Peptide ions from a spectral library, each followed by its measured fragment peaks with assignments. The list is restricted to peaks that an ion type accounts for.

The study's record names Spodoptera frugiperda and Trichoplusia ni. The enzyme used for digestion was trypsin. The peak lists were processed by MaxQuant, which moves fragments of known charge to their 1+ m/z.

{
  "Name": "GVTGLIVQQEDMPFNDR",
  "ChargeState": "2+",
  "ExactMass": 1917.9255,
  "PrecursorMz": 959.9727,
  "mz": [1491.690, 1378.606, 1279.539, 1262.515, 1151.480, 1134.455, 1023.420, 894.377, 779.350, 648.310, 631.283, 541.335, 523.324, 513.341, 428.251, 410.240, 404.189, 400.256, 385.246, 315.166, 297.156, 284.197, 272.161, 258.145, 228.134, 175.119, 157.097, 129.103, 120.081],
  "intensity": [345, 793, 453, 326, 340, 147, 275, 245, 969, 1000, 221, 231, 150, 160, 682, 197, 106, 569, 147, 219, 321, 143, 414, 159, 117, 786, 155, 274, 385],
  "ion": ["y12", "y11", "y10", "y10-17", "y9", "y9-17", "y8", "y7", "y6", "y5", "y5-17", "b6", "b6-18", "a6", "b5", "b5-18", "y3", "a5", "int TGLI", "b4", "b4-18", "int GLI", "int TGL", "b3", "int VQ", "y1", "b2", "a2", "imm. F"]
}
Match confidence: 99%